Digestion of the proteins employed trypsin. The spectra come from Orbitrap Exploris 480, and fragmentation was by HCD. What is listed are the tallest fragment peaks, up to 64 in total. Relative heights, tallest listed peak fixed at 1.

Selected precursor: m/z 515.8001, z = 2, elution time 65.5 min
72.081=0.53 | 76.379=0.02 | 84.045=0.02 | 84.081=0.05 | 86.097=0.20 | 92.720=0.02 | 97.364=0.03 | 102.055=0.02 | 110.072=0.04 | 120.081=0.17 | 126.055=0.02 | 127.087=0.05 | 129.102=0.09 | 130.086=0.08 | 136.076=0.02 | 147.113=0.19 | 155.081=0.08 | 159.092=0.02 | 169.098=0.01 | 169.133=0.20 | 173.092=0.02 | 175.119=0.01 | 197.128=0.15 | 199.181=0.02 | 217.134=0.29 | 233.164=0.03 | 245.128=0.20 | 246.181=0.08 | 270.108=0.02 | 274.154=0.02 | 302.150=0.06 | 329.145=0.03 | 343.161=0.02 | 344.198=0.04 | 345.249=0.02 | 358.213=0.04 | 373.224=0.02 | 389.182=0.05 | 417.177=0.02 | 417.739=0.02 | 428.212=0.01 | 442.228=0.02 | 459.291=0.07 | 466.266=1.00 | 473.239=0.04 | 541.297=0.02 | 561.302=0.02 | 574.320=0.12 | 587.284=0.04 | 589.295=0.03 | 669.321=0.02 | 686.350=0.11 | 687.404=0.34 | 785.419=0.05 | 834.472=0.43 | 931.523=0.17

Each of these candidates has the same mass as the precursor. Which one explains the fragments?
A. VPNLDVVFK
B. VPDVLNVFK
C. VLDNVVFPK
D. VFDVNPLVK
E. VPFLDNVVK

The answer is E.

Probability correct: 0.99
Assigned peaks: 72.081 [imm. V]; 84.081 [imm. K-NH3]; 86.097 [imm. L/I]; 120.081 [imm. F]; 129.102 [y1-H2O]; 130.086 [y1-NH3]; 147.113 [y1]; 169.133 [a2]; 197.128 [b2]; 217.134 [int(PF-CO)]; 245.128 [int(PF)]; 246.181 [y2]; 329.145 [int(DNV)]; 343.161 [int(LDN)]; 344.198 [b3]; 345.249 [y3]; 358.213 [int(PFL)]; 417.739 [y7²⁺]; 428.212 [int(DNVV)]; 442.228 [int(LDNV)]; 459.291 [y4]; 466.266 [y8²⁺]; 473.239 [int(PFLD)]; 574.320 [y5]; 587.284 [int(PFLDN)]; 669.321 [b6-NH3]; 686.350 [b6]; 687.404 [y6]; 785.419 [b7]; 834.472 [y7]; 931.523 [y8]